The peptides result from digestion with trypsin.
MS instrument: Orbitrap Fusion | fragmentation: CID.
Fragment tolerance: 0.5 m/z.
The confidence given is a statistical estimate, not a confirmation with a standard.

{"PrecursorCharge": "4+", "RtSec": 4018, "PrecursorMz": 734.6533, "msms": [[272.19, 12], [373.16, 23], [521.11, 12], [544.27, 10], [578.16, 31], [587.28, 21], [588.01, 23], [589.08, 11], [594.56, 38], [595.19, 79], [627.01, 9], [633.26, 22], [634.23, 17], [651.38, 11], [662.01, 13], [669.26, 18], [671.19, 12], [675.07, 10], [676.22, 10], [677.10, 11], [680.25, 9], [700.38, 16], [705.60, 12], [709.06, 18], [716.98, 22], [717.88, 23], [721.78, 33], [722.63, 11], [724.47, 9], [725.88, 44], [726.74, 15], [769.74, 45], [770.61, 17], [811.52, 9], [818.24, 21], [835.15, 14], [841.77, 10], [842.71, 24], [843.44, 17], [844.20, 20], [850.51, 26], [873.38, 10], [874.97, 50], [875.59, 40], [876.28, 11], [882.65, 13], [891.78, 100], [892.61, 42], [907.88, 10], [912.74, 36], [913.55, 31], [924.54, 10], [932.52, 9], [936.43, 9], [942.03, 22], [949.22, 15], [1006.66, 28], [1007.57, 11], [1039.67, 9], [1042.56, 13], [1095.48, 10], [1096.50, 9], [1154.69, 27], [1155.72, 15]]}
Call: ISLGIKQLADDPFSNYASLNEKGSIVR, 90%
Explained intensity: 34% | Bond coverage: 7 of 26 | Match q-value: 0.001 | Observed mass: 2934.584 Da
Identified fragments: {"725.88": "y13^2", "769.74": "y14^2 +S", "891.78": "y16^2 +PF", "949.22": "y17^2 +D", "633.26": "y17^3", "1006.66": "y18^2 +D", "874.97": "y24^3", "912.74": "y25^3 +L", "924.54": "b9", "1039.67": "b10 +D", "1154.69": "b11 +D", "578.16": "b11^2", "700.38": "b13^2 +PF", "1155.72": "b11 M+1"}